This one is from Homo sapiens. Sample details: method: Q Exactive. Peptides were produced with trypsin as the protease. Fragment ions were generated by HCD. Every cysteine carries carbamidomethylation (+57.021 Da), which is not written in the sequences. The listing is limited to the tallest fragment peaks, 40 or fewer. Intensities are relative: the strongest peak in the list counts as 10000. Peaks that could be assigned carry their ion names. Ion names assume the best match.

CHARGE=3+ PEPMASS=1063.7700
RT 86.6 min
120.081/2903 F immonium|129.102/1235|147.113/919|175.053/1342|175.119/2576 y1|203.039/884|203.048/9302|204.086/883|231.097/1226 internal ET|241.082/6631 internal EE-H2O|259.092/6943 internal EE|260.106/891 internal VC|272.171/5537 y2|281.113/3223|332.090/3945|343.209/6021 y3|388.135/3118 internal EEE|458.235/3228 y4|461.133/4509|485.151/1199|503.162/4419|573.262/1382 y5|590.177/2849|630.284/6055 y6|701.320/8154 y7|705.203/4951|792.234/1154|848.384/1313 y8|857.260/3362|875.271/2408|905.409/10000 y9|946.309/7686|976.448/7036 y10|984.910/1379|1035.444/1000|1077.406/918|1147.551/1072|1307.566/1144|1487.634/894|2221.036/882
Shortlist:
  [+42.0106]-M[+15.9949]CEEETTALVCDNGSGLCKAGFAGDDAPR - 0.85
  something else - 0.15
Modified residues: acetylation on the N-terminus and oxidation on M1
Monoisotopic mass: 3188.3155 Da
Precursor error: -8.6 ppm
Share of listed intensity explained: 54%
Backbone bonds with an ion: 10 of 28
From protein: Actin, gamma-enteric smooth muscle (ACTG2, P63267)
Position in protein: 1-29
Organism: Homo sapiens
Precursor neutral mass: 3188.288 Da
Residues whose order the peaks leave open: M1-K19